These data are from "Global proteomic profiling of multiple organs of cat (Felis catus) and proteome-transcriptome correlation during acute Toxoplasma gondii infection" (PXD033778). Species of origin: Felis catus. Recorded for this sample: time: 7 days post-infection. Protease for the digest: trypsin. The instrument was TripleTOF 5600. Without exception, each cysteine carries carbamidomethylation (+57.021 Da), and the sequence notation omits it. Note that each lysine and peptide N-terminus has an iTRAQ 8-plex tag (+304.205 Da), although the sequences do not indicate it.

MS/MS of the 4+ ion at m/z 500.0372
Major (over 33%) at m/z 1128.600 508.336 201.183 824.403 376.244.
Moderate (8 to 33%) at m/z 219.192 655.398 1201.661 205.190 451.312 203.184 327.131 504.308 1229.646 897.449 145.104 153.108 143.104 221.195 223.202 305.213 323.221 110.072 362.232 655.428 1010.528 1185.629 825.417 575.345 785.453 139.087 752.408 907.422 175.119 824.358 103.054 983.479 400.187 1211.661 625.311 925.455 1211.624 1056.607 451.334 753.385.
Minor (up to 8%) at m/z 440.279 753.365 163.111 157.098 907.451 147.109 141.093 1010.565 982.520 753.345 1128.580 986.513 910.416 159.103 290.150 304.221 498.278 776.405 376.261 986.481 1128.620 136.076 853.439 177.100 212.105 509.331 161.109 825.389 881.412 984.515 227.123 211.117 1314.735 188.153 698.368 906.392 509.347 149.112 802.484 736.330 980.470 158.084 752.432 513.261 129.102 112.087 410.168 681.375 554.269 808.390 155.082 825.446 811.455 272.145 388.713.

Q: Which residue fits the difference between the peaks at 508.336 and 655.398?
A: Peak-to-peak difference 147.062; matches phenylalanine (F), residue mass 147.068.

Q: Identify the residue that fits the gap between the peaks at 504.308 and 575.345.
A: Measured gap 71.037 versus residue mass 71.037: a match to alanine (A).

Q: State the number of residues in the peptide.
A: It contains 14 residues.

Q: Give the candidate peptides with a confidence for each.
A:
- AQAARPGGDTIFGK, probability 0.99

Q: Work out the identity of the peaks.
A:
- imm. R-NH3, 112.087
- tag ion, 305.213
- int. PGGD, 327.131
- b1, 376.244
- y1, 451.312
- b8-H2O++, 498.278
- b2, 504.308
- y2, 508.336
- b3, 575.345
- y3, 655.398
- b5-NH3, 785.453
- b5, 802.484
- y13++, 811.455
- b9, 1128.600
- b10-H2O, 1211.661
- b10, 1229.646

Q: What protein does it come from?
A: Histidine triad nucleotide binding protein 1 (HINT1, A0ABI7YBX7), residues 8 to 21.

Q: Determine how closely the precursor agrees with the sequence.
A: Expected m/z 500.0402; deviation -5.9 ppm.

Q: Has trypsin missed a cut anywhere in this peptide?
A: It has none.

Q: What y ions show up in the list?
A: y1, y2, y3 and y13.